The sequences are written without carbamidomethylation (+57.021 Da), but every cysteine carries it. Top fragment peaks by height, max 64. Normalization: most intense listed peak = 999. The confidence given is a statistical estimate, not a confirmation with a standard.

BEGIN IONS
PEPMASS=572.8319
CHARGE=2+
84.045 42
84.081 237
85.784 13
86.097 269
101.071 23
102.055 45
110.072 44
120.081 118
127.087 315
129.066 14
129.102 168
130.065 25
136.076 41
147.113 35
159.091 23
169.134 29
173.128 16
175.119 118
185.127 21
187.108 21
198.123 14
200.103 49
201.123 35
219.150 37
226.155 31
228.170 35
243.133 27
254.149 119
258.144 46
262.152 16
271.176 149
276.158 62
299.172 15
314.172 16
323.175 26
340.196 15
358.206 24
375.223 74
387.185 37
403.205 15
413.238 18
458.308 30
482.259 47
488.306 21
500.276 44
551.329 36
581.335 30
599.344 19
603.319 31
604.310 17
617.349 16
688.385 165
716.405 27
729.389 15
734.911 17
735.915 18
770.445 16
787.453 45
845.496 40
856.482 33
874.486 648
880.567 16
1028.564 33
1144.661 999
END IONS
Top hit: VK[Carbamyl]SVAELVEK (0.90)
Chemical formula: C50H89N13O17 | Monoisotopic mass: 1143.6499 Da | Precursor mass error: -0.6 ppm | Share of listed intensity explained: 69% | Bonds covered: 8 of 9 | Taxon: Pseudomonas aeruginosa | Neutral mass: 1143.649 Da | Order taken from the database: V1-K2
Identified fragments:
1144.661	p
874.486	y8
86.097	immonium L/I
84.081	immonium K-NH3
129.102	y1-H2O
688.385	y6
271.176	b2
254.149	b2-NH3
375.223	y3
276.158	y2
258.144	y2-H2O
787.453	y7
102.055	immonium E
84.045	immonium E-H2O
387.185	SVAE internal
147.113	y1
856.482	y8-H2O
1028.564	y9-NH3
358.206	b3
488.306	y4
599.344	y5-H2O
413.238	VAEL internal
617.349	y5
770.445	b7
314.172	AEL internal
340.196	b3-H2O

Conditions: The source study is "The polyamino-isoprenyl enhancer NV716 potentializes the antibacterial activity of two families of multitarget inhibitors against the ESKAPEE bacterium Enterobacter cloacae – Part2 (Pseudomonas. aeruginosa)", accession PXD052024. The sample is from Pseudomonas aeruginosa BWHPSA046. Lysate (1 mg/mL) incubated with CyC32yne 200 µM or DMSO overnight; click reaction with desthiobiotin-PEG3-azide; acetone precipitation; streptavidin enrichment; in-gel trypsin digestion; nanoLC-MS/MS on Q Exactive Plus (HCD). Sample conditions: strain: PAO1; material: total cell lysate; extract: streptavidin enrichment of desthiobiotin-clicked proteins. Protein cleavage by trypsin. For these measurements the instrument was Q Exactive Plus. Fragment m/z values are singly charged equivalents where a charge could be assigned, and as recorded otherwise.